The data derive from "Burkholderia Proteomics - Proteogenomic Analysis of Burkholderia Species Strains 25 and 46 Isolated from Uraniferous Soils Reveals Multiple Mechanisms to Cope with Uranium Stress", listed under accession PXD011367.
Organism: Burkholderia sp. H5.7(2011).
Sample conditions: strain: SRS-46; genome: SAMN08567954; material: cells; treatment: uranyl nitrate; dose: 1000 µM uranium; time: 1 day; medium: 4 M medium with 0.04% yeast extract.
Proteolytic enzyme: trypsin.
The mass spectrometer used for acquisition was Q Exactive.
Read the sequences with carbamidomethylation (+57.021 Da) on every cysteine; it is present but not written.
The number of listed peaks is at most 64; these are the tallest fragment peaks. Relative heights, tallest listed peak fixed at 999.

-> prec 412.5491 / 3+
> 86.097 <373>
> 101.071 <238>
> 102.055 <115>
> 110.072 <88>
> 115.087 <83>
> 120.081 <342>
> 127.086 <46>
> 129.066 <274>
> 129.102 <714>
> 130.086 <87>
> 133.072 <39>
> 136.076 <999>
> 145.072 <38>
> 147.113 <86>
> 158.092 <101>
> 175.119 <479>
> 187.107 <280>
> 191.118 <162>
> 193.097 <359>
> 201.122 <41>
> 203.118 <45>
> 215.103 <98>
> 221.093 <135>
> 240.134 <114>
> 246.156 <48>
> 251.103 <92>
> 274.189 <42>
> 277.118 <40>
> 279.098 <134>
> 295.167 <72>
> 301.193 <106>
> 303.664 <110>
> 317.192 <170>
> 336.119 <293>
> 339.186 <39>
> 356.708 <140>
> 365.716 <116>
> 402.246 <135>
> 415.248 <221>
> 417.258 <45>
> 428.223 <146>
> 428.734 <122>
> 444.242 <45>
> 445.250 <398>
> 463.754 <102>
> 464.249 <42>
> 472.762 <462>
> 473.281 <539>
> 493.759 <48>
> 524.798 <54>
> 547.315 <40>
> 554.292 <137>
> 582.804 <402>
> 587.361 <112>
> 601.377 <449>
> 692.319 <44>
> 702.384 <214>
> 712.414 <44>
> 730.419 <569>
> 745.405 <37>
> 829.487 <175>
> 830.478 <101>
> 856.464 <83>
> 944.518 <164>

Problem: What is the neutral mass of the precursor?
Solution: (m/z − 1.00728) × 3 = 1234.625 Da.

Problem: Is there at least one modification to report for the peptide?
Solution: No reportable modification.

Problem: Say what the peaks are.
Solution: y1 at 175.119; y2 at 274.189; y3 at 402.246; y4 at 473.281; y5 at 601.377; y5++ at 301.193; y6 at 730.419; y6++ at 365.716; y7 at 829.487; y7++ at 415.248; y8 at 944.518; y8++ at 472.762; y9++ at 554.292; y10++ at 582.804; b2 at 129.066; y1-NH3 at 158.092; y6-H2O at 712.414; y6-H2O++ at 356.708; y8-H2O++ at 463.754; y8-NH3++ at 464.249; a2 at 101.071; internal DV-CO at 187.107; internal GY-CO at 193.097; internal DV at 215.103; internal GY at 221.093; internal YD-CO at 251.103; internal YD at 279.098; internal GYD at 336.119; Imm-E at 102.055; Imm-Y at 136.076

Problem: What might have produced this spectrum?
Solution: AGYDVEKAQVR [secure, 99%]

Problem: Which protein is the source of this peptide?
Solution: Large ribosomal subunit protein bL9 (rplI, A0A107EAY8, Burkholderia ubonensis), residues 105 to 115.

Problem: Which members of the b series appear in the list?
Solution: b2.

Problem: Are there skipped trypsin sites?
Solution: The enzyme failed to cut after K7, giving a count of 1.

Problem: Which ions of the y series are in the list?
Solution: y1, y2, y3, y4, y5, y6, y7, y8, y9 and y10.